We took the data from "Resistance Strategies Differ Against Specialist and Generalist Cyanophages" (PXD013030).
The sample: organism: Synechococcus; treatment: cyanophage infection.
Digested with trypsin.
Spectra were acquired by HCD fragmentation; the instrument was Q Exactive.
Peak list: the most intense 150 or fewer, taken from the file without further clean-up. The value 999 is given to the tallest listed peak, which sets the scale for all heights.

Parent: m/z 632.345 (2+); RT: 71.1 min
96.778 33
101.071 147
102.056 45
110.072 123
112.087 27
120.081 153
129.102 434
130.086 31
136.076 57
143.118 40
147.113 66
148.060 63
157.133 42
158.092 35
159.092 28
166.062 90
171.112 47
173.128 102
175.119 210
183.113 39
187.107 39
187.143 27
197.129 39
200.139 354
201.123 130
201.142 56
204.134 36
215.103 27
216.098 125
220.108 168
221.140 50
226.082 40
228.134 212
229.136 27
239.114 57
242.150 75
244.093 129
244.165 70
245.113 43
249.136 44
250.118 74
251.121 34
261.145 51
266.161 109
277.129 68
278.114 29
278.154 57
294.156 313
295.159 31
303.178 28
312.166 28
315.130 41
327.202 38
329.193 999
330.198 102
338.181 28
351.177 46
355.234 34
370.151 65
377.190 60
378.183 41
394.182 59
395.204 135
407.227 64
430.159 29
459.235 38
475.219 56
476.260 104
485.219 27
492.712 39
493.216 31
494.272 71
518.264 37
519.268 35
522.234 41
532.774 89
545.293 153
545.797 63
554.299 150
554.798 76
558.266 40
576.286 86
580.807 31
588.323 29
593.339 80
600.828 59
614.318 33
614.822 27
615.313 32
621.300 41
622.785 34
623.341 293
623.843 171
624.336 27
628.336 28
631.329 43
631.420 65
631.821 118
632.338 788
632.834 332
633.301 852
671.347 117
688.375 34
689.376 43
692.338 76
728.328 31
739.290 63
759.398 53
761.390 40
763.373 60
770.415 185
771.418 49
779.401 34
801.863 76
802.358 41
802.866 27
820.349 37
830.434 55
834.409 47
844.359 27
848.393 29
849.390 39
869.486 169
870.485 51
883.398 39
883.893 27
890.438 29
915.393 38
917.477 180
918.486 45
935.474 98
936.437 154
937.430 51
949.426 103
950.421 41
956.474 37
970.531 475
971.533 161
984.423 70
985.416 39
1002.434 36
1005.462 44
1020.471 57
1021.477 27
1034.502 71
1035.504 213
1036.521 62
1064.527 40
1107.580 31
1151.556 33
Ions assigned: 110.072 [imm(H)] | 112.087 [imm(R-NH3)] | 129.102 [a1] | 158.092 [y1-NH3] | 173.128 [TV-CO internal] | 175.119 [y1] | 183.113 [TV-H2O internal] | 200.139 [IN-CO internal] | 201.123 [TV internal] | 201.142 [IN-CO internal M+1] | 228.134 [IN internal] | 229.136 [IN internal M+1] | 239.114 [HT internal] | 266.161 [a2] | 294.156 [b2] | 295.159 [b2 M+1] | 312.166 [y3-NH3] | 327.202 [VIN internal] | 329.193 [y3] | 330.198 [y3 M+1] | 338.181 [HTV internal] | 377.190 [b3-H2O] | 395.204 [b3] | 476.260 [b4-H2O] | 494.272 [b4] | 545.293 [b10^2+] | 545.797 [b10^2+ M+1] | 554.299 [y10^2+] | 554.798 [y10^2+ M+1] | 558.266 [y5] | 593.339 [b5] | 623.341 [precursor-H2O^2+] | 623.843 [precursor-H2O^2+ M+1] | 671.347 [y6] | 770.415 [y7] | 771.418 [y7 M+1] | 869.486 [y8] | 870.485 [y8 M+1] | 917.477 [b8-H2O] | 918.486 [b8-H2O M+1] | 970.531 [y9] | 971.533 [y9 M+1]
Shortlist:
#1 [Carbamidomethyl]-VHTVVINDPGR, 75%
#2 [Carbamidomethyl]-VHTVVLNDPGR, 15%